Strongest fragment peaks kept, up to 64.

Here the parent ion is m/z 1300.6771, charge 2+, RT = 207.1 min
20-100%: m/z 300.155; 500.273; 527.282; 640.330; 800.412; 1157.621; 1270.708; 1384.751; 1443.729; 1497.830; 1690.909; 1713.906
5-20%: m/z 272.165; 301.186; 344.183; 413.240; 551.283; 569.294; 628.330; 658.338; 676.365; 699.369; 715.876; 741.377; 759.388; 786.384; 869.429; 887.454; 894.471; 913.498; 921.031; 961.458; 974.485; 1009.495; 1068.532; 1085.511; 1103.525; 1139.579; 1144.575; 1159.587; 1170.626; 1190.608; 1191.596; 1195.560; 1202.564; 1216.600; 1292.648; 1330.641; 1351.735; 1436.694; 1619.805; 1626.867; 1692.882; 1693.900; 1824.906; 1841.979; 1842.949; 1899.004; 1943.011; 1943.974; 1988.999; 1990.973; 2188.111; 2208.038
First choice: [Carbamidomethyl]-IELSSATQSEINLPFITATPEGPK
ID confidence: more likely than not
Neutral mass: 2599.340 Da
Annotated peaks: 272.165 -> a2; 300.155 -> b2; 301.186 -> y3; 413.240 -> b3; 500.273 -> b4; 527.282 -> y5; 569.294 -> b5-H2O; 628.330 -> y6; 640.330 -> b6-H2O; 658.338 -> b6; 699.369 -> y7; 741.377 -> b7-H2O; 759.388 -> b7; 800.412 -> y8; 869.429 -> b8-H2O; 887.454 -> b8; 913.498 -> y9; 974.485 -> b9; 1085.511 -> b10-H2O; 1103.525 -> b10; 1157.621 -> y11; 1216.600 -> b11; 1270.708 -> y12; 1330.641 -> b12; 1384.751 -> y13; 1443.729 -> b13; 1497.830 -> y14; 1626.867 -> y15; 1713.906 -> y16; 1824.906 -> y17-NH3; 1841.979 -> y17; 1943.011 -> y18; 2188.111 -> y21

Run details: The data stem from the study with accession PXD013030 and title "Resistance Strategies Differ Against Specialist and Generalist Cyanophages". Conditions of this sample: organism: Synechococcus; treatment: cyanophage infection. The digest was prepared with trypsin. The fragmentation method was HCD, and the measurements were made on Q Exactive.